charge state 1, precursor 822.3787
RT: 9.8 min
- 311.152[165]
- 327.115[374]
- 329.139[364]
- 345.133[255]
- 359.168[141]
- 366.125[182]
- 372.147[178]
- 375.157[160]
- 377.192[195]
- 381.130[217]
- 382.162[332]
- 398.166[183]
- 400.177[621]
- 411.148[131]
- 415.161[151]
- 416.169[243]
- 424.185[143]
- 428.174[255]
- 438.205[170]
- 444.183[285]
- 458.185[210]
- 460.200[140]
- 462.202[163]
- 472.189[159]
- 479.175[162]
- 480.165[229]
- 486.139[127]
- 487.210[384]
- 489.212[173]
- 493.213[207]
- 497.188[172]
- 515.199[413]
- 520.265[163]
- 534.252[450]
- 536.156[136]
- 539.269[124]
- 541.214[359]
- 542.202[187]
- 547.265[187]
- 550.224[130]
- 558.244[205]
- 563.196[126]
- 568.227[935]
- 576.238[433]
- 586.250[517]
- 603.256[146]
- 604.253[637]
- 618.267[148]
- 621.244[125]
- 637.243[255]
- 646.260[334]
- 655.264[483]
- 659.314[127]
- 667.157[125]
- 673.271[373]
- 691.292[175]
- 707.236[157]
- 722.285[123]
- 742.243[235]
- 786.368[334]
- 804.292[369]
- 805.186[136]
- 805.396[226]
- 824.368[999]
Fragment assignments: y4 at 377.192, b4 at 345.133, b7 +TSA at 604.253, b8 +S at 691.292, y6-H2O at 547.265, b5-H2O at 428.174, b6-H2O at 515.199, b7-H2O at 586.250, b8-H2O at 673.271
Best match: GEASTSASI (confidence 0.65); GEAASTSSL (confidence 0.35)
The fragments do not clearly separate these candidates.
Neutral mass: 821.371 Da

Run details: The biological material was derived from Homo sapiens. The sample: material: pleural effusion cells; clinical group: epithelioid malignant pleural mesothelioma; extract: HLA class I peptides (W6/32 immunoprecipitation). The samples were not digested with a protease. The instrument in this experiment was Bruker Daltonics timsTOF series.